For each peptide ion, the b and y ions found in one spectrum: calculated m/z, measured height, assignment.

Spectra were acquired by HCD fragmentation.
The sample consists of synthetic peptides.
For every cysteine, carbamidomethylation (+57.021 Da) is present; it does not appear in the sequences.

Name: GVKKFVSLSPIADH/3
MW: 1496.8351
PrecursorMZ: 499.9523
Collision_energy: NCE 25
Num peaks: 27
156.077 16 y1+
157.097 10 b2+
271.104 7 y2+
276.642 81 y5++
320.158 28 y6++
330.216 4 b6++
342.141 15 y3+
373.732 6 b7++
413.287 2 b4+
430.274 13 b8++
455.225 12 y4+
473.790 30 b9++
522.316 3 b10++
552.278 100 y5+
560.355 3 b5+
578.858 2 b11++
607.332 3 y11++
614.377 1 b12++
639.310 41 y6+
659.424 10 b6+
671.380 11 y12++
671.890 15 b13++
746.456 13 b7+
752.394 6 y7+
839.426 6 y8+
859.540 10 b8+
946.572 15 b9+

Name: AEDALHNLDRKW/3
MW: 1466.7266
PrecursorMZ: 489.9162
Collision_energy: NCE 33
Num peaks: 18
201.087 30 b2+
205.097 11 y1+
245.150 3 y3++
316.114 15 b3+
333.192 5 y2+
387.151 1 b4+
416.227 2 y6++
484.757 73 y7++
489.293 23 y3+
541.299 30 y8++
576.817 26 y9++
604.320 15 y4+
634.331 100 y10++
698.852 42 y11++
717.404 22 y5+
831.447 66 y6+
968.506 32 y7+
1081.590 2 y8+

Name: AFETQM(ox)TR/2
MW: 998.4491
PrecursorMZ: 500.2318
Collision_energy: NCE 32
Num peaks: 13
175.119 9 y1+
219.113 62 b2+
276.134 3 y4++
276.167 15 y2+
326.658 5 y5++
348.155 6 b3+
423.202 20 y3+
449.203 2 b4+
464.713 3 y7++
551.261 27 y4+
652.308 83 y5+
781.351 100 y6+
928.419 3 y7+

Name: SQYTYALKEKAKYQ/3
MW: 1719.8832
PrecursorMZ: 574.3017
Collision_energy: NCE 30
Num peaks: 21
147.076 22 y1+
216.098 60 b2+
310.140 15 y2+
379.161 4 b3+
438.235 4 y3+
447.756 4 y7++
480.209 1 b4+
504.298 4 y8++
509.272 6 y4+
539.816 12 y9++
621.348 23 y10++
637.367 6 y5+
671.872 41 y11++
753.404 100 y12++
766.409 9 y6+
787.914 2 b13++
817.433 1 y13++
894.504 7 y7+
1007.588 4 y8+
1078.625 3 y9+
1241.689 2 y10+